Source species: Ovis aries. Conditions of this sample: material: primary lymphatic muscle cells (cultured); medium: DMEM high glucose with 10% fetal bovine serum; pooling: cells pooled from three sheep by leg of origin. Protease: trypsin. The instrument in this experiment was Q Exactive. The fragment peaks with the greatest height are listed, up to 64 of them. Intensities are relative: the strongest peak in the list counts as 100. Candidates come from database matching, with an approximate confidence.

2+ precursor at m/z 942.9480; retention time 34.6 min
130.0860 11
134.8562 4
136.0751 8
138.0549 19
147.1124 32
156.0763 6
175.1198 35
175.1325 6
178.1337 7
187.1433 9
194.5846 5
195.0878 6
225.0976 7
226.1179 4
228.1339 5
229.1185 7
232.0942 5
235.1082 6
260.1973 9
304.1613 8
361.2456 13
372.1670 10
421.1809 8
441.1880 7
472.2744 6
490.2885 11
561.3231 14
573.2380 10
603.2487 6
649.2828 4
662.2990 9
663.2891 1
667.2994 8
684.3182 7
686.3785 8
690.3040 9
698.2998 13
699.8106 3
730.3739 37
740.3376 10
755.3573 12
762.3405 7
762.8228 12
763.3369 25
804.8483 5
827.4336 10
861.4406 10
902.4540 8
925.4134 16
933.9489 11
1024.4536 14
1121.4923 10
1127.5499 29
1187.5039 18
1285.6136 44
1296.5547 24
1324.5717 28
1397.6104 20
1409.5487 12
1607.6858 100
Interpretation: LN(+0.98)FSHGTHEYHAETIK (0.95)
Theoretical neutral mass: 1883.8802 Da | Intensity explained: 55% | Bond coverage: 11 of 15 | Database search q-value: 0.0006 | Measured neutral mass: 1883.881 Da | Order not shown by the fragments: L1-N2, S4-H5, G6-T7, H8-E9
Annotated peaks: {"y1-NH3": 130.09, "immonium Y": 136.08, "y1": 147.11, "internal HG": 195.09, "internal SH": 225.10, "b2": 229.12, "internal FS": 235.11, "y2": 260.20, "y3": 361.25, "internal FSH": 372.17, "y4-H2O": 472.27, "y4": 490.29, "y5": 561.32, "b12^2+": 698.30, "b7-H2O": 740.34, "y13^2+": 755.36, "b13^2+": 762.82, "b14-NH3^2+": 804.85, "y7": 861.44, "precursor-H2O^2+": 933.95, "b9": 1024.45, "y9": 1127.55, "b10": 1187.50, "y11": 1285.61, "b11": 1324.57, "b14-H2O": 1607.69}